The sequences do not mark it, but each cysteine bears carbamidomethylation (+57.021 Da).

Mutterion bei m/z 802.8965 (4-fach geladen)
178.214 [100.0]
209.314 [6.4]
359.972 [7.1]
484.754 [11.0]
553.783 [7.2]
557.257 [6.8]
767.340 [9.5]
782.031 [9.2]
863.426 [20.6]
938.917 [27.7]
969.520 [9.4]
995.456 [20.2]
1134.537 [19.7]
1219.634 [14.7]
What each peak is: 1134.537 is y9, 767.340 is y12^2 +DFH, 938.917 is y15^2 +SQQ, 995.456 is y16^2 +I, 1219.634 is b13
Peptide matches: {"IILNSHSPAGSAAISQQDFHPK(+114.04)CSTANSR": "uncertain, 60%", "something unlisted": "uncertain, 40%"}
Neutral mass: 3207.557 Da

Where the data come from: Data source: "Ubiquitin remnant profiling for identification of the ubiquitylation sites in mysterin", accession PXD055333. Sampled organism(s): Homo sapiens. Recorded for this sample: strain: HEK293T; material: cells; genotype: mysterin RING finger mutant (H4014N) overexpression; extract: K-ε-GG ubiquitin remnant peptide enrichment. The proteins underwent trypsin digestion. The measurements used Orbitrap Fusion Lumos as the mass spectrometer and HCD for fragmentation.